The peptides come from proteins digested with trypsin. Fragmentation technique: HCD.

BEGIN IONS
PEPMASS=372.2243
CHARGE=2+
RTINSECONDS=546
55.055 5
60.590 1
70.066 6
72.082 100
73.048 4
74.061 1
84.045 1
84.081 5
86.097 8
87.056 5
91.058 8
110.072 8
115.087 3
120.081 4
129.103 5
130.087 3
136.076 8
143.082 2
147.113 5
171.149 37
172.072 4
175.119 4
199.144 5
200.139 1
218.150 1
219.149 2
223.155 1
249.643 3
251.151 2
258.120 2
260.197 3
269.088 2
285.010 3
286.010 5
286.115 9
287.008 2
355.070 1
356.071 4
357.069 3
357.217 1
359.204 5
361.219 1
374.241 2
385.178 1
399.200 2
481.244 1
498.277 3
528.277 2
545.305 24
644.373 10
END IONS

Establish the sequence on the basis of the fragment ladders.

For precursor m/z 372.2243 and charge 2+: neutral mass 742.434 Da.

The y ions, taken from the C-terminus, build up from water plus a proton (19.018):
y1 147.113: +128.095 = K
y2 260.197: +113.084 = L/I
y3 374.241: +114.044 = N
y5 545.305: +171.064 = tentatively G + N, order unknown
y6 644.373: +99.068 = V
Step from the last y ion to MH+: 99.07 = V

These singly charged ions give only part of the sequence: VV<gap 171.064>NLK. I and L are not distinguished.

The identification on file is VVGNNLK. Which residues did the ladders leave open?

171.064 Da is GN, whose residues add up to 171.064.
Whole peptide: calculated 742.434 Da, measured 742.434.

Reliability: confident, 99%
Assigned peaks:
m/z 147.113: y(1)
m/z 260.197: y(2)
m/z 374.241: y(3)
m/z 545.305: y(5)
m/z 644.373: y(6)
m/z 199.144: b(2)
m/z 129.103: y(1)-H2O
m/z 130.087: y(1)-NH3
m/z 357.217: y(3)-NH3
m/z 528.277: y(5)-NH3
m/z 171.149: a(2)
m/z 172.072: int GN
m/z 286.115: int GNN
m/z 399.200: int GNNL
m/z 72.082: imm(V)
m/z 84.081: imm(K-NH3)
m/z 86.097: imm(L/I)
m/z 87.056: imm(N)